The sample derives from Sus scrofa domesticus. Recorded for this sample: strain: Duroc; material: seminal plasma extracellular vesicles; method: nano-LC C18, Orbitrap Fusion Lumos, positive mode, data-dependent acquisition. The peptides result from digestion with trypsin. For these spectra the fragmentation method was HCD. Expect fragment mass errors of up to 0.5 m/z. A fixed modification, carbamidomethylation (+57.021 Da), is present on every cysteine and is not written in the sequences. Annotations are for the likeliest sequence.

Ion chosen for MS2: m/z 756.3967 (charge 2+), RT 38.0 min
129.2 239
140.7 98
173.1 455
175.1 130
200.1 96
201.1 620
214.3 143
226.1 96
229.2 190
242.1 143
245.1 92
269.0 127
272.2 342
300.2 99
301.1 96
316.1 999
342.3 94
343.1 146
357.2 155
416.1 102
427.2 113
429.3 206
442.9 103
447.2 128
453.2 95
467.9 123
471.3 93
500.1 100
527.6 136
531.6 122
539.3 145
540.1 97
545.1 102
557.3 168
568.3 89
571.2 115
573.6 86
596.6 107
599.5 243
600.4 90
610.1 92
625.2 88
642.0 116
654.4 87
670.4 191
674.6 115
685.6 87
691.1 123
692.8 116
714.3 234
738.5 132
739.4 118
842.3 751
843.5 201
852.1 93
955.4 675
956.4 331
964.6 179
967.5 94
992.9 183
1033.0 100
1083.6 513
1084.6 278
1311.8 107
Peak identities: 175.1 (y1 +R), 272.2 (y2 +P), 343.1 (y3 +A), 471.3 (y4 +Q), 599.5 (y5 +Q), 714.3 (y6 +D), 842.3 (y7 +Q), 955.4 (y8 +I), 1083.6 (y9 +Q), 1311.8 (y11 +DL), 201.1 (b2 +SL), 316.1 (b3 +D), 429.3 (b4 +L), 557.3 (b5 +Q), 670.4 (b6 +I), 453.2 (y4-H2O), 539.3 (b5-H2O), 173.1 (a2), 600.4 (y5 isotope), 843.5 (y7 isotope), 956.4 (y8 isotope), 1084.6 (y9 isotope)
Sequence: SLDLQIQDQQAPR (99%)
Molecular formula: C63H106N20O23
Calculated mass: 1510.7740 Da
Mass error: +3.2 ppm
Explained intensity: 59%
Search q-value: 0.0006
Residues whose order the peaks leave open: S1-L2